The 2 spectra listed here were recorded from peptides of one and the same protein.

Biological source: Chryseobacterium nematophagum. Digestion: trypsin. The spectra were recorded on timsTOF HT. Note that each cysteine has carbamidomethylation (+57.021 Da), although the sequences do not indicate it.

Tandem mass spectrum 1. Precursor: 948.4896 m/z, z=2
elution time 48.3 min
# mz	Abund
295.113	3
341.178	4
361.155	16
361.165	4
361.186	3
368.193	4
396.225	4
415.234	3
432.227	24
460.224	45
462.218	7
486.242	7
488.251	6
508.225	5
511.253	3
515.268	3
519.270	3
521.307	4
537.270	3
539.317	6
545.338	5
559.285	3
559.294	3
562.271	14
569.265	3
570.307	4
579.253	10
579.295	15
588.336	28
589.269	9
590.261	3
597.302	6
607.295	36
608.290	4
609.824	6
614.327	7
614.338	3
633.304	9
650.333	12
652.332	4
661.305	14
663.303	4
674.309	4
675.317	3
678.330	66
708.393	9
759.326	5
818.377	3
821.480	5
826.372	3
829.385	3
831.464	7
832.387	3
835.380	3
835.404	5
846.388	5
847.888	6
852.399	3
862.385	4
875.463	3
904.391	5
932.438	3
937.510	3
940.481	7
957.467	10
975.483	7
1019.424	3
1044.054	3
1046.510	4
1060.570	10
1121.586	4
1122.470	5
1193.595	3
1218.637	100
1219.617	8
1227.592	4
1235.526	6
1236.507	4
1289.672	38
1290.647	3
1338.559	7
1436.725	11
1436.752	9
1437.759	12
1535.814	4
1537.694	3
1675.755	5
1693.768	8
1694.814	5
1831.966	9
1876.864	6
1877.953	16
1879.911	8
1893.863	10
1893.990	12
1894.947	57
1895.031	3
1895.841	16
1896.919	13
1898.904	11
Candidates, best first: {"M[Oxidation]VNVFAPGQDIYSTIPK": "99%"}
Peak assignments:
* 361.16 = b3
* 361.19 = internal NVF
* 396.23 = b4-CH4SO
* 415.23 = internal VFAP
* 432.23 = a4
* 460.22 = b4
* 511.25 = internal PGQDI
* 579.30 = a5
* 590.26 = b5-NH3
* 607.30 = b5
* 609.82 = y11^2+
* 614.33 = b6-CH4SO
* 650.33 = a6
* 661.31 = b6-NH3
* 678.33 = b6
* 708.39 = y6
* 821.48 = y7
* 1121.59 = y10
* 1218.64 = y11
* 1289.67 = y12
* 1436.75 = y13
* 1437.76 = y13 13C
* 1535.81 = y14

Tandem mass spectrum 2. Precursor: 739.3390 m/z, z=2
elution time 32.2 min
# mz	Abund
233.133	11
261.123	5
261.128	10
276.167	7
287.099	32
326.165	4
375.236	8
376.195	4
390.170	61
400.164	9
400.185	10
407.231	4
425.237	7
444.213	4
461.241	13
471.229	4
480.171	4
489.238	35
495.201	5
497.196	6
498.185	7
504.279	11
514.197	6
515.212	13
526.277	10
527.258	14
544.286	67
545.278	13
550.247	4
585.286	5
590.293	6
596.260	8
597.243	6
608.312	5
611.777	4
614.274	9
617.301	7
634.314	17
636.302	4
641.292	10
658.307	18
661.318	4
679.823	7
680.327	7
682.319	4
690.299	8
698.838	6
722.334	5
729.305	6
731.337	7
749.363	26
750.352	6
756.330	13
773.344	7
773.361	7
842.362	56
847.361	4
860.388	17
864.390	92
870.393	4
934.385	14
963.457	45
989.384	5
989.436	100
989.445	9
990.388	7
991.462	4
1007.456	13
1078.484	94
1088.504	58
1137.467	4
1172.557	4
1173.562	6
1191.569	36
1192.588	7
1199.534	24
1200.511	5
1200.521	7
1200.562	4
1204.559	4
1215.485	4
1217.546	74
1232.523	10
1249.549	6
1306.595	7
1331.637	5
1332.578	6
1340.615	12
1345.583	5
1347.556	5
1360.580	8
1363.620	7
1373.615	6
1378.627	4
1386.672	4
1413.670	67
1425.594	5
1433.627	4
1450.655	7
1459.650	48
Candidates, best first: {"NGDIDVDNMEVTR": "99%"}
Peak assignments:
* 276.17 = y2
* 287.10 = b3
* 375.24 = y3
* 400.19 = b4
* 497.20 = b5-H2O
* 498.19 = b5-NH3
* 504.28 = y4
* 515.21 = b5
* 614.27 = b6
* 682.32 = y12^2+
* 729.31 = b7
* 749.36 = y6
* 847.36 = y7-NH3
* 864.39 = y7
* 963.46 = y8
* 1078.48 = y9
* 1173.56 = y10-H2O
* 1191.57 = y10
* 1306.60 = y11
* 1363.62 = y12

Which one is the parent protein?
Peptidase S8 (D1632_14605, A0A3M7L7S0).

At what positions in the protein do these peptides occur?
NGDIDVDNMEVTR (121-133), MVNVFAPGQDIYSTIPK (446-462).

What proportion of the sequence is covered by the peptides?
Sequence coverage is 5% (30 of 556 residues).